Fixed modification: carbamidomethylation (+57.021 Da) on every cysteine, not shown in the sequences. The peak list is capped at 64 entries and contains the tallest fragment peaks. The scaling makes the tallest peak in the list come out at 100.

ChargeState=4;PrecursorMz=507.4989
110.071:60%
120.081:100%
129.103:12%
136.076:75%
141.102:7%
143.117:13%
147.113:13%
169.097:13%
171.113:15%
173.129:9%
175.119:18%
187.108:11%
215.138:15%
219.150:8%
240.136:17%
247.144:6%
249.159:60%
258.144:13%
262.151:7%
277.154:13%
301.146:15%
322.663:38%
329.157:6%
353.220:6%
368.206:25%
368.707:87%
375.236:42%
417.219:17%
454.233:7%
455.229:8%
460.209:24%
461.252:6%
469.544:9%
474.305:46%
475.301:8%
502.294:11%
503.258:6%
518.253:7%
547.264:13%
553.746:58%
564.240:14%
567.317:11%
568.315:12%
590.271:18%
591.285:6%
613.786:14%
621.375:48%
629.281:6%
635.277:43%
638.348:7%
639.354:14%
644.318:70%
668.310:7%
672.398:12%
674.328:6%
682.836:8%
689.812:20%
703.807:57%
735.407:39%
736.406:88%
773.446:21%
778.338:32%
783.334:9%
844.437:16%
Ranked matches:
  RDYEVDGRDYHFVISR (99%)
Mods: none | Formula: C89H131N27O28 | Monoisotopic mass: 2025.9657 Da | Precursor error: +0.4 ppm | Intensity explained: 45% | Neutral mass: 2025.966 Da | Stretches of unproven order: R1-E4, G7-D9
Marked peaks: 110.071 Imm-H, 120.081 Imm-F, 136.076 Imm-Y, 175.119 y1, 219.150 int(FV-CO), 247.144 int(FV), 262.151 y2, 329.157 int(DGR), 375.236 y3, 417.219 y10^3, 461.252 y7^2, 469.544 b11^3, 474.305 y4, 547.264 int(YHFV), 553.746 b9^2, 564.240 b4, 621.375 y5, 635.277 b10^2, 674.328 y11-NH3^2, 682.836 y11^2, 703.807 b11^2, 778.338 b6
Probable second peptide in the scan: YLPALGYSK/2 at m/z 506.28, with 147.113 y1, 277.154 b2, 454.233 y4, 567.317 y5, 638.348 y6, 735.407 y7

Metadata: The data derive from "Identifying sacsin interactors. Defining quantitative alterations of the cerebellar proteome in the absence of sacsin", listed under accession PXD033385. Organisms in this study: Homo sapiens and Mus musculus. Recorded for this sample: strain: C57BL/6; material: cerebellum; genotype: wild type; extract: whole tissue lysate (8 M urea); method: Orbitrap Exploris 480. The proteins underwent trypsin digestion. MS/MS fragmentation: HCD.